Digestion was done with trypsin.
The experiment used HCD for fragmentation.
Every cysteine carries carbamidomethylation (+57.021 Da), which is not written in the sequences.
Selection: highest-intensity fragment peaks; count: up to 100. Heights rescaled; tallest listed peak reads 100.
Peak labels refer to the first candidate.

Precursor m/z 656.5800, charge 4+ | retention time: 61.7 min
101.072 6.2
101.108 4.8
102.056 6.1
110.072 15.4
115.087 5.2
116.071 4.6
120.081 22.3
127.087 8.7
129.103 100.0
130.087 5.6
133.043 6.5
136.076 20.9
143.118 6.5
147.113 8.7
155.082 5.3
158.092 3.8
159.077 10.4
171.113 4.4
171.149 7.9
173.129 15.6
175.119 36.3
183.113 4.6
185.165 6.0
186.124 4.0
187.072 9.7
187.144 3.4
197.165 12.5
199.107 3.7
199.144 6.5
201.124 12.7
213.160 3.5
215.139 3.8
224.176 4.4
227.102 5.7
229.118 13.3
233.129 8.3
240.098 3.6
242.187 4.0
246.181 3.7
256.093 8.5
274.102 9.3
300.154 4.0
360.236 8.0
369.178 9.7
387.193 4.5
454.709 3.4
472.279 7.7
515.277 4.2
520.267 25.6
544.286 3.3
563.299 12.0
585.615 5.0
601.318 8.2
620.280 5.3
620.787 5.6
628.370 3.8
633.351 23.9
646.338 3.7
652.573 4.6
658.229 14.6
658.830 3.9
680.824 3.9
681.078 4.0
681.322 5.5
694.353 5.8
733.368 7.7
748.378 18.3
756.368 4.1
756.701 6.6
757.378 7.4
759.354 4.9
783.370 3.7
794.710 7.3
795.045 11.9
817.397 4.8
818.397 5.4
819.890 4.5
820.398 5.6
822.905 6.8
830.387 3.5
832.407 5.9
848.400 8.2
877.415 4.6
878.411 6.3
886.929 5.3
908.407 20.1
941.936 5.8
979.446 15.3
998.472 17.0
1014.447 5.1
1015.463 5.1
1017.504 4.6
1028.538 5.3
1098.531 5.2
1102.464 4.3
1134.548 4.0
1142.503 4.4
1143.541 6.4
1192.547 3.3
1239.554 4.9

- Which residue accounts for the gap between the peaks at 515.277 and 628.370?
  Delta = 113.093; match: leucine or isoleucine (L/I) (residue mass 113.084).

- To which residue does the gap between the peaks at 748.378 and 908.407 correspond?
  The step is 160.029; cysteine (C) with carbamidomethylation has residue mass 160.031 and matches it.

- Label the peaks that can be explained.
  175.12 is y1 +R; 360.24 is y3 +GK; 520.27 is y4 +C; 633.35 is y5 +I; 748.38 is y6 +D; 908.41 is y7 +C; 454.71 is y7++; 979.45 is y8 +A; 1142.50 is y9 +Y; 1239.55 is y10 +P; 620.28 is y10++; 819.89 is y13++ +RDK; 877.42 is y14++ +D; 941.94 is y15++ +E; 998.47 is y16++ +L; 1098.53 is y18++ +SI; 756.37 is y19+++ +A; 794.71 is y20+++ +D; 832.41 is y21+++ +L; 242.19 is b2 +KL; 515.28 is b5 +DAS; 628.37 is b6 +I; 158.09 is y1-NH3; 224.18 is b2-H2O; 101.11 is a1; 256.09 is int(DAS-H2O); 274.10 is int(DAS); 300.15 is int(LDA); 102.06 is E immonium; 133.04 is C(cam) immonium; 136.08 is Y immonium; 620.79 is y10++ isotope; 756.70 is y19+++ isotope; 795.05 is y20+++ isotope; 820.40 is y13++ isotope

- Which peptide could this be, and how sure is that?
  KLDASILEDRDKPYACDICGKR (almost certain)

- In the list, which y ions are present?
  y1, y3, y4, y5, y6, y7, y8, y9, y10, y13, y14, y15, y16, y18, y19, y20 and y21.

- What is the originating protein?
  Zinc finger protein ubi-d4 (DPF2, Q92785), residues 196 to 217.

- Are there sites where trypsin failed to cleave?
  The sequence shows 3: after K1, R10 and K21.

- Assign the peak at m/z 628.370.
  You are looking at b6 at m/z 628.370, which corresponds to the first 6 residues (KLDASI), charge 1+.